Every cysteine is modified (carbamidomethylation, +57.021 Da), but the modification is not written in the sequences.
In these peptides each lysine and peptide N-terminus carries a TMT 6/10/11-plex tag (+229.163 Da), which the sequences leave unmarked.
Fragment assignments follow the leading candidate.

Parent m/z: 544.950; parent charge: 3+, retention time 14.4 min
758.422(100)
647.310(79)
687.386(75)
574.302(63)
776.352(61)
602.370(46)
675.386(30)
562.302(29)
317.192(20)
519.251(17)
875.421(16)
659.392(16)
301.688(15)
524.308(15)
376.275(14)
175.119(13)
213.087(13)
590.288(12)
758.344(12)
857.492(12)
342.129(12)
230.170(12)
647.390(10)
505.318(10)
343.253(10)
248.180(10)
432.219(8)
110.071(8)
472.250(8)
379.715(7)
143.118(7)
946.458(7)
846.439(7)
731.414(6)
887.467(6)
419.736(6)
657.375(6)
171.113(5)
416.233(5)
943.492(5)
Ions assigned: 175.119 y1+, 317.192 y3+, 432.219 y4+, 519.251 y5+, 590.288 y6+, 647.310 y7+, 776.352 y8+, 875.421 y9+, 946.458 y10+, 416.233 b2+, 574.302 b4+, 687.386 b5+, 758.422 b6+, 857.492 b7+, 758.344 y8-H2O+, 659.392 a5+, 143.118 GI-CO internal, 171.113 GI internal, 230.170 cleaved tag
Putative peptide: ADTGIAVEGASDAAR (99%)
Explained intensity: 67%
Backbone bonds with an ion: 11 of 14
From protein: Plasma membrane ATPase (CTHT_0008510, G0S027)
Protein positions: 642-656
Species: Chaetomium thermophilum

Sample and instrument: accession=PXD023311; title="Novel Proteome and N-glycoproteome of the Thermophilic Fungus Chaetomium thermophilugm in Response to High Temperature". The sample was taken from Thermochaetoides thermophila. Experimental condition: strain: CGMCC 3.17990; material: mycelium; medium: CCM medium; time: 3 days growth; temperature: 30, 50 and 55 °C mixed in one TMT set; fraction: 2. The protein sample was treated with trypsin for digestion. Instrument = Q Exactive Plus; fragmentation = HCD.